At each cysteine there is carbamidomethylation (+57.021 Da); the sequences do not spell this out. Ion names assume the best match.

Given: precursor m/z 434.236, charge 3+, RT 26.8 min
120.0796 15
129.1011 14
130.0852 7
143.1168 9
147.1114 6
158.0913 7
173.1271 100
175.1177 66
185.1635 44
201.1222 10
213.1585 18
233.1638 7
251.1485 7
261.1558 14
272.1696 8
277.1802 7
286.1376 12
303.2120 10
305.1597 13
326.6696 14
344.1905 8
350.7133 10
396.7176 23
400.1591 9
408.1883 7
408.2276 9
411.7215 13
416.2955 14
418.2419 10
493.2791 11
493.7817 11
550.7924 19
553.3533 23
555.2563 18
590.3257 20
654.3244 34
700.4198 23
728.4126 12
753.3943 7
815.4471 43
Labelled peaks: [(175.1177, "y1"), (303.2120, "y2"), (416.2955, "y3"), (553.3533, "y4"), (277.1802, "y4²⁺"), (700.4198, "y5"), (350.7133, "y5²⁺"), (815.4471, "y6"), (408.2276, "y6²⁺"), (493.2791, "y8²⁺"), (550.7924, "y9²⁺"), (201.1222, "b2"), (158.0913, "y1-NH3"), (173.1271, "a2"), (251.1485, "int HI"), (286.1376, "int DGI"), (400.1591, "int DFH"), (120.0796, "F immonium"), (493.7817, "y8²⁺ M+1")]
Leading candidate: TVDGIDFHIKR - 0.99
Molecular formula: C58H93N17O17
Explained intensity: 57%
Backbone bonds with an ion: 8 of 10
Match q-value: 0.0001
Neutral mass: 1299.686 Da
Order not shown by the fragments: T1-V2, G4-I5
Another precursor seems to contribute: IVVFM[+15.9949]NK, 2+, precursor 433.74. Ions: y1 147.1114, b2 213.1585, y2 261.1558, y3 408.1883, y4 555.2563, y5 654.3244, y6 753.3943

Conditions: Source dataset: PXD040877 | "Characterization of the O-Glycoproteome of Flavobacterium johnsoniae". Taxon: Flavobacterium johnsoniae UW101. Experimental condition: strain: UW101; material: soluble fraction; extract: SDS-PAGE gel bands, trypsin digest. The protease here was trypsin. Measurements were performed with Orbitrap Fusion Lumos as the instrument.